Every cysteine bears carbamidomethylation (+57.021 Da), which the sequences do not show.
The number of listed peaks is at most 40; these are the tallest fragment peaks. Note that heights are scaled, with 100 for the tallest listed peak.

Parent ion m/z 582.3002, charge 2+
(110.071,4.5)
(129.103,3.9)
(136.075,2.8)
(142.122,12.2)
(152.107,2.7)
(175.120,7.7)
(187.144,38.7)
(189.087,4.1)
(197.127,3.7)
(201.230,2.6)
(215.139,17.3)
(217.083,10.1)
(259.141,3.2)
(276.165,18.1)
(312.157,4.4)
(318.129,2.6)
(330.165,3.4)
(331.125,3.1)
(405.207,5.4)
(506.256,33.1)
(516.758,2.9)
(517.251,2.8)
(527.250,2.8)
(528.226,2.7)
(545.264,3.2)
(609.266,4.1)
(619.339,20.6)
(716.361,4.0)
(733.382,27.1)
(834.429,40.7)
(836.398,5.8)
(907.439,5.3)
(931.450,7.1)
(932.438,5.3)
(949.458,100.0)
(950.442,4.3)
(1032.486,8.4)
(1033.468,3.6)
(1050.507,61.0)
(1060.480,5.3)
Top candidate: ITDTNITETR (99%)
PTMs: none
Monoisotopic mass: 1162.5830 Da
Bonds covered: 9 of 9
Protein: ABC1 family protein YPL109C, mitochondrial (YPL109C, Q02981)
Organism: Saccharomyces cerevisiae
Precursor neutral mass: 1162.586 Da
Peak assignments:
- 949.458: y8
- 1050.507: y9
- 834.429: y7
- 187.144: a2
- 506.256: y4
- 733.382: y6
- 619.339: y5
- 276.165: y2
- 215.139: b2
- 217.083: internal-TD
- 1032.486: y9-18
- 175.120: y1
- 931.450: y8-18
- 405.207: y3
- 932.438: y8-17
- 312.157: b3-18
- 189.087: internal-TD-28
- 716.361: y6-17
- 197.127: b2-18
- 1033.468: y9-17
- 330.165: b3
- 259.141: y2-17
- 545.264: b5
- 331.125: internal-DTN
- 516.758: y9-18(2+)
- 527.250: b5-18
- 517.251: y9-17(2+)
- 528.226: b5-17
- 318.129: internal-TDT

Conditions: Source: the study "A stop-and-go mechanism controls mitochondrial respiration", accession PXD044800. Sampled organism(s): Saccharomyces cerevisiae. The study asks how assembly of respiratory complex IV and ATP synthase (complex V) is coordinated in yeast mitochondria, identifying the protein Mra1 as a brake on complex IV assembly. Mitochondria from wild-type and knockout yeast were analysed by complexome profiling (blue-native gel slices) and by differential label-free proteomics of triplicate mitochondrial preparations. Experimental condition: material: mitochondria. The protease here was trypsin. Which instrument? Orbitrap Exploris 480.